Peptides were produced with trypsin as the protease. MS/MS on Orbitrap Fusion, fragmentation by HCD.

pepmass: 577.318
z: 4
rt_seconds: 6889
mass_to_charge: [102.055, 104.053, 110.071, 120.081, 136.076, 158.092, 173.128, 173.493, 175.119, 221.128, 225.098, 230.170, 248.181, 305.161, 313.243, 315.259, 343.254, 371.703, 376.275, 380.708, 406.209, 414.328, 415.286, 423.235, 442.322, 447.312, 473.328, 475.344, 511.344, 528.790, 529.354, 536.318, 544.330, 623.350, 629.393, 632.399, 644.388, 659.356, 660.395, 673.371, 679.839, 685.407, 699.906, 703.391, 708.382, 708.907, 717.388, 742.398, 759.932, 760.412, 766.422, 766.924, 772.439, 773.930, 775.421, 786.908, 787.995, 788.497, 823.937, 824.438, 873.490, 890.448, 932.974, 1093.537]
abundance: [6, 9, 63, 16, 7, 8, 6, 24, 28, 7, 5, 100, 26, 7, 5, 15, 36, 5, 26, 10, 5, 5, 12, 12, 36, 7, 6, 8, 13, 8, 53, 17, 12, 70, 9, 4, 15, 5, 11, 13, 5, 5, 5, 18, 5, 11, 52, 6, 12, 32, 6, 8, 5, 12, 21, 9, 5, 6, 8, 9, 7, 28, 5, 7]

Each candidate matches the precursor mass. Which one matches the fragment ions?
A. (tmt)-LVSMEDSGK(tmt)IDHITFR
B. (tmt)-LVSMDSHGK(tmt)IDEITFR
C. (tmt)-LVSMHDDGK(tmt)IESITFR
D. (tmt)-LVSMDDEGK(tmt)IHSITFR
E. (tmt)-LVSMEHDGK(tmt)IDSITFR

Option: D; peptide: (tmt)-LVSMDDEGK(tmt)IHSITFR.

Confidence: 99%
Assigned peaks:
Imm-E: 102.06
Imm-M: 104.05
Imm-H: 110.07
Imm-F: 120.08
y(1)-NH3: 158.09
y(1): 175.12
internal HS: 225.10
intact tag: 230.17
y(2)-NH3: 305.16
a(1): 315.26
b(1): 343.25
y(6)-H2O^2: 371.70
y(6)^2: 380.71
y(3)-NH3: 406.21
a(2): 414.33
internal GK(tmt): 415.29
y(3): 423.24
b(2): 442.32
b(3)-H2O: 511.34
b(3): 529.35
y(4): 536.32
internal EGK(tmt): 544.33
y(5): 623.35
a(4): 632.40
y(9)^2: 644.39
internal DEGK(tmt): 659.36
b(4): 660.40
y(10)-H2O^2: 699.91
b(9)-H2O^2: 708.38
y(10)^2: 708.91
b(9)^2: 717.39
y(6)-H2O: 742.40
y(6): 760.41
y(11)^2: 766.42
y(11)^2+i: 766.92
b(10)^2: 773.93
b(5): 775.42
y(12)^2: 823.94
y(12)^2+i: 824.44
y(7): 873.49
b(6): 890.45
y(14)^2: 932.97